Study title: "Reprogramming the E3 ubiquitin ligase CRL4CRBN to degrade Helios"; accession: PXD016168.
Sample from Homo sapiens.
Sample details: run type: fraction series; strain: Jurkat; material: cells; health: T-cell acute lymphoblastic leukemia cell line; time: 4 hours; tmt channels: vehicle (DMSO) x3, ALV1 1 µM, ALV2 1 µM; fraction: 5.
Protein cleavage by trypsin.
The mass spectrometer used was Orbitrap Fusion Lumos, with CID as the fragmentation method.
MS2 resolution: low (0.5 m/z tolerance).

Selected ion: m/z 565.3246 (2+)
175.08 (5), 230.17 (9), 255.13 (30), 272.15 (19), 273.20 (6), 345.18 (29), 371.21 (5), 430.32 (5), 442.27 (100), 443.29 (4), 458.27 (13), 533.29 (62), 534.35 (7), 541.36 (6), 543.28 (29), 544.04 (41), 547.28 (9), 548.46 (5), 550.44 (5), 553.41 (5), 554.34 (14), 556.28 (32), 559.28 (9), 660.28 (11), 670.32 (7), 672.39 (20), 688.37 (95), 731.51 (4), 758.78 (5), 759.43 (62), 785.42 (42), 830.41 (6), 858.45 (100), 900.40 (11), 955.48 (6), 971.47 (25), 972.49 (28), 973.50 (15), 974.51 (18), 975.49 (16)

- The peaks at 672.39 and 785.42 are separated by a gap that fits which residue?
  The difference is 113.03, which corresponds to leucine or isoleucine (L/I), residue mass 113.08.

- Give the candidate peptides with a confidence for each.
  [TMT6plex]-DLTEAVPR
Assignment confidence: confident, 99%

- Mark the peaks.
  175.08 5 y1
230.17 9 ?
255.13 30 y2-NH3
272.15 19 y2
273.20 6 ?
345.18 29 b1
371.21 5 y3
430.32 5 a2
442.27 100 y4
443.29 4 y4 iso1
458.27 13 b2
533.29 62 ?
534.35 7 ?
541.36 6 b3-H2O
543.28 29 ?
544.04 41 ?
547.28 9 ?
548.46 5 ?
550.44 5 ?
553.41 5 y5-H2O
554.34 14 y5-NH3
556.28 32 prec-H2O++
559.28 9 b3
660.28 11 ?
670.32 7 b4-H2O
672.39 20 y6
688.37 95 b4
731.51 4 ?
758.78 5 ?
759.43 62 b5
785.42 42 y7
830.41 6 a6
858.45 100 b6
900.40 11 ?
955.48 6 b7
971.47 25 ?
972.49 28 ?
973.50 15 ?
974.51 18 ?
975.49 16 ?

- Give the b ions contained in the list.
  b1, b2, b3, b4, b5, b6 and b7.

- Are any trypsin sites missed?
  No.